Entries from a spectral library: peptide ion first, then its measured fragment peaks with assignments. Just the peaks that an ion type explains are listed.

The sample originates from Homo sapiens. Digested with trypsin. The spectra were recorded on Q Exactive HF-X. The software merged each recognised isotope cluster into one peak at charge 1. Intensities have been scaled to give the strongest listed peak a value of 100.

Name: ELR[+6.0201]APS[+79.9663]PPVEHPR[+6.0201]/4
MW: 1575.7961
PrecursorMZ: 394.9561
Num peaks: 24
208.129 6 y3(2+)
215.140 4 a2
225.124 2 b2-H2O
261.165 5 y2-NH3
267.110 3 int EH
278.192 50 y2
279.827 3 y7(3+)
326.173 6 int PVE
367.845 2 y9(3+)
370.212 5 b7-H3PO4(2+)
387.245 28 b3-H2O
415.251 25 y3
419.238 6 y7(2+)
458.283 67 b4-H2O
463.230 5 int PVEH
476.288 2 b4
526.281 7 y4-H2O
544.294 53 y4
642.363 3 b6-H3PO4
643.362 39 y5
723.394 2 y6-NH3
739.420 2 b7-H3PO4
740.415 100 y6
1349.782 2 y12-H3PO4
Estimated confidence: almost certain, 99%

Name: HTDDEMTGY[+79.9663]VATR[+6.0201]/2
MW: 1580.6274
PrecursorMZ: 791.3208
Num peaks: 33
211.121 6 a2
221.102 3 b2-H2O
239.115 40 b2
265.159 3 y2-NH3
282.187 5 y2
336.128 3 b3-H2O
353.224 5 y3
354.142 6 b3
451.158 4 b4-H2O
452.294 4 y4
469.170 13 b4
580.205 4 b5-H2O
598.208 10 b5
695.320 3 y5
711.237 3 b6-H2O
729.252 6 b6
752.344 18 y6
812.292 3 b7-H2O
830.296 3 b7
835.382 3 y7-H2O
853.393 28 y7
966.424 3 y8-H2O
984.435 25 y8
1095.466 16 y9-H2O
1113.478 18 y9
1210.488 2 y10-H2O
1228.505 30 y10
1325.525 8 y11-H2O
1326.510 6 y11-NH3
1343.533 64 y11
1426.568 9 y12-H2O
1444.581 56 y12
1581.634 100 p
Estimated confidence: almost certain, 99%

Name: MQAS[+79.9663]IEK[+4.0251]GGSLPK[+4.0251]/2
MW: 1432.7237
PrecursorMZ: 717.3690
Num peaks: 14
230.180 10 y2-H2O
243.081 6 b2-NH3
248.191 48 y2
260.107 28 b2
331.144 7 b3
400.164 7 b4-H3PO4
562.351 10 y6
602.862 8 y12-H3PO4(2+)
694.477 6 y7
823.520 16 y8
1005.618 5 y10-H3PO4
1076.660 100 y11-H3PO4
1088.574 23 b11-H3PO4
1433.729 60 p
Estimated confidence: almost certain, 99%

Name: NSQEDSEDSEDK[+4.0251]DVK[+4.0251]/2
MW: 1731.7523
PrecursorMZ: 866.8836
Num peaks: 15
202.082 15 b2
250.206 62 y2
312.129 17 b3-H2O
330.142 27 b3
365.233 21 y3
459.184 16 b4
497.355 23 y4
809.866 27 y14(2+)
828.464 35 y7
943.483 36 y8
1072.531 24 y9
1256.573 15 y11-H2O
1274.585 100 y11
1403.628 88 y12
1582.634 20 b14
Estimated confidence: almost certain, 99%

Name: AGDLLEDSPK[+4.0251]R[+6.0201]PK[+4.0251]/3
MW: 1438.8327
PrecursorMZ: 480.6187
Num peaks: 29
201.124 16 int DL-CO
215.140 6 int LE-CO
227.175 6 int LL
229.119 12 int DL
230.180 4 y2-H2O
243.134 8 int LE
244.093 28 b3
248.191 8 y2
286.140 14 int GDL
320.246 4 y5(2+)
329.181 8 a4
342.204 3 int DLL
357.177 3 b4
358.160 6 int LED
399.226 3 int GDLL
410.311 7 y3
542.430 2 y4
639.485 22 y5
726.518 43 y6
841.544 41 y7
952.575 22 y8-H2O
953.564 3 y8-NH3
970.587 69 y8
1065.656 11 y9-H2O
1083.672 100 y9
1196.757 39 y10
1311.785 33 y11
1350.794 13 y12-H2O
1368.804 69 y12
Estimated confidence: almost certain, 99%

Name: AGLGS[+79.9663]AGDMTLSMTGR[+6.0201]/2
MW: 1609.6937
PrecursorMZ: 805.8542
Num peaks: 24
238.161 12 y2
242.151 5 b3
299.170 3 b4
339.205 23 y3
368.194 9 b5-H3PO4
439.233 13 b6-H3PO4
470.249 15 y4
496.253 5 b7-H3PO4
557.281 42 y5
611.283 5 b8-H3PO4
636.290 17 y13-H3PO4(2+)
670.367 34 y6
692.838 9 y14-H3PO4(2+)
721.347 6 y15-H3PO4(2+)
742.325 5 b9-H3PO4
753.401 4 y7-H2O
771.412 46 y7
902.455 49 y8
1017.479 30 y9
1056.490 5 y10-H2O
1074.502 100 y10
1145.536 28 y11
1214.563 25 y12-H3PO4
1271.579 48 y13-H3PO4
Estimated confidence: almost certain, 99%